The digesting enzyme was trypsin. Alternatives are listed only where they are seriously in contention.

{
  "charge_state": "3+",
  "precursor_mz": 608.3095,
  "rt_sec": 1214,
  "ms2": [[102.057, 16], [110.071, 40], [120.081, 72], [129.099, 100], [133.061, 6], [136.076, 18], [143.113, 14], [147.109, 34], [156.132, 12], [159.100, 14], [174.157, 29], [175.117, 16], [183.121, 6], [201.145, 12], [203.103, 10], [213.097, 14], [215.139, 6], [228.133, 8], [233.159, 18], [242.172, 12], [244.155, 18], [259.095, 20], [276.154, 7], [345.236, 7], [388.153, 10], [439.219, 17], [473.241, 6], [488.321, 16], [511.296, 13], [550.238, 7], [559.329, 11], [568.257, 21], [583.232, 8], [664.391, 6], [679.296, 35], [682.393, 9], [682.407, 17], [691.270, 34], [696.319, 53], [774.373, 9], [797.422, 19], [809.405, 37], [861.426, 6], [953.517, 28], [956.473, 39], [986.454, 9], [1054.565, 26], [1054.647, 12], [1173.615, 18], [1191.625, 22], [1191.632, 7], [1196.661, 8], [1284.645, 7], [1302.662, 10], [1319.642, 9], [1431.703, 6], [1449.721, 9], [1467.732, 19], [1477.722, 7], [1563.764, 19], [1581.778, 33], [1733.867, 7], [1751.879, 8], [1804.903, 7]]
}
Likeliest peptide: AGINFEHTGVDGHTVLR (confidence 99%)
Mods: none
Neutral mass: 1821.907 Da
Stretches of unproven order: G2-I3, F5-E6, G9-V10, G12-H13, T14-L16
Explained peaks: 120.081 [imm F] | 110.071 [imm H] | 1581.778 [y14] | 953.517 [y9] | 1054.565 [y10] | 1191.625 [y11] | 797.422 [y7] | 1467.732 [y13] | 1563.764 [y14-H2O] | 1173.615 [y11-H2O] | 488.321 [y4] | 175.117 [y1] | 1302.662 [y12-H2O] | 682.393 [y6] | 1449.721 [y13-H2O] | 1751.879 [y16] | 1733.867 [y16-H2O] | 664.391 [y6-H2O]